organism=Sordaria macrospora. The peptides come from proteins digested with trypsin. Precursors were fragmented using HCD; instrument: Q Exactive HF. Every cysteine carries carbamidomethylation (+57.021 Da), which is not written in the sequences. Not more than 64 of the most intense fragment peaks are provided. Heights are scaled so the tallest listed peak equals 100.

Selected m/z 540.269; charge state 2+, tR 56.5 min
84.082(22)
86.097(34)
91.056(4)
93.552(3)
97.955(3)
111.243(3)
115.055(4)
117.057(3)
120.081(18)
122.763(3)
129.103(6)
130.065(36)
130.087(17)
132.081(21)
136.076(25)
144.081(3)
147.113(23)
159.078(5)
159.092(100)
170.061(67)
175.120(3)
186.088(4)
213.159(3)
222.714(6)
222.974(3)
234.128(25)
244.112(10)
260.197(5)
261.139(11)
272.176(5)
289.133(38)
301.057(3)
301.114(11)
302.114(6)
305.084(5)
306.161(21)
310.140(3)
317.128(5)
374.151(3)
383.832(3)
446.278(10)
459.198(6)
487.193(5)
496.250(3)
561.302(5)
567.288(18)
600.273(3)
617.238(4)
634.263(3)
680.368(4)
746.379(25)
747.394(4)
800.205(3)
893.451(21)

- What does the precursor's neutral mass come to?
  1078.523 Da. Working: subtract the proton mass 1.00728 from the m/z, then multiply by 2.

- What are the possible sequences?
  WFGQDWIK - 0.99

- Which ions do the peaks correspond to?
  147.113 y1
260.197 y2
446.278 y3
561.302 y4
746.379 y6
893.451 y7
634.263 b5
129.103 y1-H2O
130.087 y1-NH3
617.238 b5-NH3
306.161 a2
186.088 int(GQ)
301.114 int(GQD)
302.114 int(DW)
487.193 int(GQDW)
84.082 imm(K-NH3)
86.097 imm(L/I)
120.081 imm(F)
159.092 imm(W)

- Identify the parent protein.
  AB hydrolase-1 domain-containing protein (SMACR_04114, A0A8S8ZHP4), residues 180 to 187.

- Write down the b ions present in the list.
  b5.

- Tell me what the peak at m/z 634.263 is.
  The peak at m/z 634.263 is b5: the first 5 residues (WFGQD), charge 1+.

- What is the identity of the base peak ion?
  The ion observed at m/z 159.092 is imm(W). It represents the immonium ion of tryptophan.